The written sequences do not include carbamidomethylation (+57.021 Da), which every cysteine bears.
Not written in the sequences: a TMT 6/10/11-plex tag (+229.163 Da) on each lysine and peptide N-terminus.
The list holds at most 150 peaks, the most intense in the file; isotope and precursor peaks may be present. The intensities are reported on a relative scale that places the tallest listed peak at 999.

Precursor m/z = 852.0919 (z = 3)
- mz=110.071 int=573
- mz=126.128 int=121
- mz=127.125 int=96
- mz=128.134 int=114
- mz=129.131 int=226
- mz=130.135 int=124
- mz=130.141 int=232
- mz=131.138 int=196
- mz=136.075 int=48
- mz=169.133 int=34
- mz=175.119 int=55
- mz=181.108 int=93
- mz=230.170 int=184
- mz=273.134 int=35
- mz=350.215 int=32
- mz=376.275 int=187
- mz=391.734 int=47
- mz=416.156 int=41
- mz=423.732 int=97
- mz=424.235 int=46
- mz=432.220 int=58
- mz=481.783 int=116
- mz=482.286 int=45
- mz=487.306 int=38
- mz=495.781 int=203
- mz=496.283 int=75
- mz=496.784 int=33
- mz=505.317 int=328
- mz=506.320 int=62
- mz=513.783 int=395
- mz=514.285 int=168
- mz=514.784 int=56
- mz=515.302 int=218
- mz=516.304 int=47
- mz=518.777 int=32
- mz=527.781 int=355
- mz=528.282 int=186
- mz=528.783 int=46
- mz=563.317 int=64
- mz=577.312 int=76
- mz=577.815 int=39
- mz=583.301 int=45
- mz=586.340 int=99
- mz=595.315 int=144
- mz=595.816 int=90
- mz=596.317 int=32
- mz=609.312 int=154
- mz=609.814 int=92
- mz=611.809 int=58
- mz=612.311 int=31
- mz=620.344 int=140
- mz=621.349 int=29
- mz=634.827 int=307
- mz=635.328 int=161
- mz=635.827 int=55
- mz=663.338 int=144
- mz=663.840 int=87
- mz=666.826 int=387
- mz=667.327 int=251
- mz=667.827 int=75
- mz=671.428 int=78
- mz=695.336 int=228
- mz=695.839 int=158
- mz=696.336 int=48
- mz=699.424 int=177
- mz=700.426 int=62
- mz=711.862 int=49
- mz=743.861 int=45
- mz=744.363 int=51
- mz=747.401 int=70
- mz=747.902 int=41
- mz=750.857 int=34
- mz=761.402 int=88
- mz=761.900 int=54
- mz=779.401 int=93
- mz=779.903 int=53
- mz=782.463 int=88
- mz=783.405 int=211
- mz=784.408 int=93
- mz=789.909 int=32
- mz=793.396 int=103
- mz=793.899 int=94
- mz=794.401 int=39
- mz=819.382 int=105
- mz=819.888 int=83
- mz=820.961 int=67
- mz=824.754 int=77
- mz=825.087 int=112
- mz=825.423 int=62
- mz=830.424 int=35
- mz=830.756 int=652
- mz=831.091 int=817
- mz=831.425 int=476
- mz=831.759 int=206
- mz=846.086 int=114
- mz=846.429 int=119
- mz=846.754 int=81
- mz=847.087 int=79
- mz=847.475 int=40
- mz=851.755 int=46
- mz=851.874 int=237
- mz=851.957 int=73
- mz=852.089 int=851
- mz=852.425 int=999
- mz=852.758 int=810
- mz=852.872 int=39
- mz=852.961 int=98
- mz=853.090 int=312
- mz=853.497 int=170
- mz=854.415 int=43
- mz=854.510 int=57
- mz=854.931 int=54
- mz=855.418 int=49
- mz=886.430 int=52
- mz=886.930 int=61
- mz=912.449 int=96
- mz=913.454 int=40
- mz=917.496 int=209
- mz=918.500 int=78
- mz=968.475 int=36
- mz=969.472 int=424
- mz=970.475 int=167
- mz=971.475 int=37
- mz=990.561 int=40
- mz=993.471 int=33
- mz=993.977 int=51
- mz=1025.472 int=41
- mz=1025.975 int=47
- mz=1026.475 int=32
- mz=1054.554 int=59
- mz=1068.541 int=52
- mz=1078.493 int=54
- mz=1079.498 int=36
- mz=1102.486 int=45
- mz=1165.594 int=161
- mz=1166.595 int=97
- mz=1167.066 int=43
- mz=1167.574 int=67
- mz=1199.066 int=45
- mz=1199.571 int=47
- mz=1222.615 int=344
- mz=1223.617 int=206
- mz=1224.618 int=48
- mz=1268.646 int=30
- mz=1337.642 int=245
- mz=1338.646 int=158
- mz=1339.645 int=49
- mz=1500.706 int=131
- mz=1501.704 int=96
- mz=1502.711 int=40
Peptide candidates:
#1 GLDAIM[Oxidation]AHYDGPVGEYDEK - 0.99
Modified residues: oxidation on M6
Precursor mass error: +3.0 ppm
Bond coverage: 15 of 18
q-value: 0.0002
Residues the ladder does not order: G1-D3, M6-A7
Fragment annotation:
- immonium H, 110.071
- reporter, 126.128
- reporter, 127.125
- reporter, 128.134
- reporter, 129.131
- reporter, 130.135
- reporter, 130.141
- reporter, 131.138
- immonium Y, 136.075
- whole tag, 230.170
- y1, 376.275
- internal HYD, 416.156
- a3, 487.306
- y2, 505.317
- y2 13C, 506.320
- b3, 515.302
- b3 13C, 516.304
- b8-H2O^2, 518.777
- b8^2, 527.781
- b8^2 13C, 528.282
- b8^2 13C2, 528.783
- y8^2, 583.301
- b4, 586.340
- b9^2, 609.312
- b9^2 13C, 609.814
- y9^2, 611.809
- y9^2 13C, 612.311
- y3, 620.344
- y3 13C, 621.349
- b10^2, 666.826
- b10^2 13C, 667.327
- b10^2 13C2, 667.827
- a5, 671.428
- b11^2, 695.336
- b11^2 13C, 695.839
- b11^2 13C2, 696.336
- b5, 699.424
- b5 13C, 700.426
- b12^2, 743.861
- b12^2 13C, 744.363
- y11^2, 750.857
- b6-CH4SO, 782.463
- y4, 783.405
- y4 13C, 784.408
- b13^2, 793.396
- b13^2 13C, 793.899
- b13^2 13C2, 794.401
- y12^2, 819.382
- y12^2 13C, 819.888
- p-CH4SO^3, 830.756
- p-CH4SO^3 13C, 831.091
- p-CH4SO^3 13C2, 831.425
- p-CH4SO^3 13C3, 831.759
- p-H2O^3, 846.086
- p^3, 852.089
- p^3 13C, 852.425
- p^3 13C2, 852.758
- p^3 13C3, 853.090
- b7-CH4SO, 853.497
- b15^2, 886.430
- b15^2 13C, 886.930
- y5, 912.449
- y5 13C, 913.454
- b7, 917.496
- b7 13C, 918.500
- y6, 969.472
- y6 13C, 970.475
- y6 13C2, 971.475
- b8-CH4SO, 990.561
- b17^2, 1025.472
- b17^2 13C, 1025.975
- b17^2 13C2, 1026.475
- b8, 1054.554
- y7, 1068.541
- y8, 1165.594
- y8 13C, 1166.595
- y9, 1222.615
- y9 13C, 1223.617
- y9 13C2, 1224.618
- b10-CH4SO, 1268.646
- y10, 1337.642
- y10 13C, 1338.646
- y10 13C2, 1339.645
- y11, 1500.706
- y11 13C, 1501.704
- y11 13C2, 1502.711

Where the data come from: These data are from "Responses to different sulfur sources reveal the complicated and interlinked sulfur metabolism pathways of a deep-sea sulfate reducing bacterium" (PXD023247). The sample derives from Oceanidesulfovibrio marinus. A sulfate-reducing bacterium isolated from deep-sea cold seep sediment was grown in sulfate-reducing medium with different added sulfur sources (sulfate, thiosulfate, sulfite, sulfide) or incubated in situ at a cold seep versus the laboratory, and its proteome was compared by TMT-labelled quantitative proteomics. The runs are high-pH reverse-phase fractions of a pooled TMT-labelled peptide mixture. Experimental condition: run type: fraction series; strain: CS1; material: cells. The proteins had been digested by trypsin. Mass spectrometer: Q Exactive Plus. Fragmentation method: HCD.